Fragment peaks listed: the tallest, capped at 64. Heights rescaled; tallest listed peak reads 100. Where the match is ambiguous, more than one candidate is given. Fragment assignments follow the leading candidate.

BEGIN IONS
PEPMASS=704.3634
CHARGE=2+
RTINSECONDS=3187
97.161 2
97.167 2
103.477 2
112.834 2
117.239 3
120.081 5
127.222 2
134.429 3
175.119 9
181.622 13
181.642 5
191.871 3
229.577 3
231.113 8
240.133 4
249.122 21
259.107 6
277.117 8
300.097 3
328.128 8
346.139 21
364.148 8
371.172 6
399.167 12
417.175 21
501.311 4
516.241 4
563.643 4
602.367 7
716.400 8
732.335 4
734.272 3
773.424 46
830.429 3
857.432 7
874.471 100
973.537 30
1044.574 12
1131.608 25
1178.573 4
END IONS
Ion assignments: 120.081 is immonium F, 175.119 is y1, 249.122 is a2, 259.107 is b2-H2O, 277.117 is b2, 346.139 is b3-H2O, 364.148 is b3, 417.175 is b4-H2O, 501.311 is y5, 516.241 is b5-H2O, 716.400 is y7, 773.424 is y8, 874.471 is y9, 973.537 is y10, 1044.574 is y11, 1131.608 is y12
Putative IDs:
  EFSAVTGNTGAVVR (99%)
Modifications: none
Chemical formula: C60H98N18O21
Precursor mass error: -2.2 ppm
Share of listed intensity explained: 74%
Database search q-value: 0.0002
Species: Arabidopsis thaliana
Peptide ends: one end was not made by the enzyme

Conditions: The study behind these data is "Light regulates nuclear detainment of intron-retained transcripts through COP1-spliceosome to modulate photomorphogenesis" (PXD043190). The sample originates from Arabidopsis thaliana. Experimental condition: genotype: DCS2 overexpression (YFP tag); treatment: immunoprecipitation bait DCS2 (YFP tag). For digestion, trypsin was used. Fragment spectra were generated by HCD and measured on Orbitrap Fusion.